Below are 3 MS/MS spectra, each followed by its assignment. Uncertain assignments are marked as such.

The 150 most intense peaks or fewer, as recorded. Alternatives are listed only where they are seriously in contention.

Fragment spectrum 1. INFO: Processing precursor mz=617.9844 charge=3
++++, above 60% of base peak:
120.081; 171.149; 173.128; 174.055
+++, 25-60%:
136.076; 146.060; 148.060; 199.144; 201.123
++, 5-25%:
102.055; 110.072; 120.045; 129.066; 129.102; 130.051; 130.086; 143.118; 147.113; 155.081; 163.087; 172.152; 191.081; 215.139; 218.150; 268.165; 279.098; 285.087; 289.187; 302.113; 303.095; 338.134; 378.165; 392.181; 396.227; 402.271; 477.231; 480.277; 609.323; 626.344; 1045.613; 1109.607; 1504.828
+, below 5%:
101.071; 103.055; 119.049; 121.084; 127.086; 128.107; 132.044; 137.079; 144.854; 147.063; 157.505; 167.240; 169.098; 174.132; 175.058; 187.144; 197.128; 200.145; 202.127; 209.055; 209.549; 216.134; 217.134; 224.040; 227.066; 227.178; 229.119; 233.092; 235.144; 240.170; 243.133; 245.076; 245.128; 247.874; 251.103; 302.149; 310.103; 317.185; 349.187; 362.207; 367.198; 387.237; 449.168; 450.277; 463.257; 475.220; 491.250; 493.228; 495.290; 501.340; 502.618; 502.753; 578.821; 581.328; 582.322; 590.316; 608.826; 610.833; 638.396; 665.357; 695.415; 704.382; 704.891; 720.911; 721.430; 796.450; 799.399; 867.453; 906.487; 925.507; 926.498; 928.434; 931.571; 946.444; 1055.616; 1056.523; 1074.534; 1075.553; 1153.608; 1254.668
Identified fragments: 171.149: a2; 199.144: b2; 136.076: immonium Y; 148.060: y1; 609.323: int(PPATIE); 102.055: immonium E; 130.051: y1-H2O; 477.231: b4; 338.134: y2; 172.152: a2 isotope; 378.165: int(VYD); 392.181: int(YDI); 480.277: int(PPATI); 367.198: int(PPAT); 1074.534: y9; 200.145: b2 isotope; 362.207: b3; 493.228: int(YDIT); 1056.523: y9-H2O; 491.250: int(VYDI); 946.444: y8; 590.316: b5; 1254.668: b12-H2O; 1153.608: b11-H2O; 906.487: b8; 928.434: y8-H2O; 449.168: y3-H2O; 137.079: immonium Y isotope
Plausible peptides:
* VVYDITSKPPATIEW(kyn)E (likely, 75%)
* none of these (long shot, 25%)

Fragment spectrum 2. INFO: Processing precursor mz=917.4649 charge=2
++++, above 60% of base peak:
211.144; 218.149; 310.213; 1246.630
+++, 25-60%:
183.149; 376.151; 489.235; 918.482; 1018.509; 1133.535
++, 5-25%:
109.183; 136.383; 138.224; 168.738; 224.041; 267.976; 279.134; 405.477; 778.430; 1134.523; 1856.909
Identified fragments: 211.144: int(PL); 310.213: int(PLV); 1246.630: y11; 218.149: y2; 376.151: b3; 489.235: b4; 1133.535: y10; 1018.509: y9; 183.149: int(PL-CO); 778.430: y14++
Plausible peptides:
* DYPLVIN(deam)GERVETEAK (very likely, 90%)
Mods: deamidation on N7 | Error: -0.2 ppm | Protein match: 1-pyrroline-5-carboxylate dehydrogenase 2 (putC, P94391)

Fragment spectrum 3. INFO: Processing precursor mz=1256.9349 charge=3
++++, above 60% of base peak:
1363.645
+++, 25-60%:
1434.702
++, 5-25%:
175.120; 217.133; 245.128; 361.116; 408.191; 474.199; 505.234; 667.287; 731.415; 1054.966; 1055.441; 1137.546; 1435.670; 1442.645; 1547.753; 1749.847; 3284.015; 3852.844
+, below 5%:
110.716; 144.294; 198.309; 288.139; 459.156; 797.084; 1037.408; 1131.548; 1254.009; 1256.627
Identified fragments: 1363.645: y13; 1434.702: y14; 245.128: b2; 408.191: b3; 1137.546: y11; 667.287: b5; 1547.753: y15; 217.133: a2; 361.116: int(C[+71.0371]AD); 1054.966: b18++; 731.415: y7; 505.234: y5; 474.199: int(LC[+71.0371]AD); 175.120: y1; 288.139: int(LC[+71.0371])
Plausible peptides:
* PFYMQPASDREDVVLC[+71.0371]ADLIAPEGYGEIIGGSER (very likely, 90%)
Protein match: Asparagine--tRNA ligase (asnS, P39772)

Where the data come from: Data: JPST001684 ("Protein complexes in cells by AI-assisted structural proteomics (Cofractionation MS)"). The sample was prepared from Bacillus subtilis subsp. subtilis str. 168. B. subtilis 168 cells crosslinked in cell with DSSO or untreated, lysed, native size-exclusion co-fractionation, trypsin digestion, C18 cleanup; label-free LC-MS/MS on Q Exactive HF with Ultimate 3000, 90 min gradient; MaxQuant peak lists. Enzyme used for proteolysis: trypsin.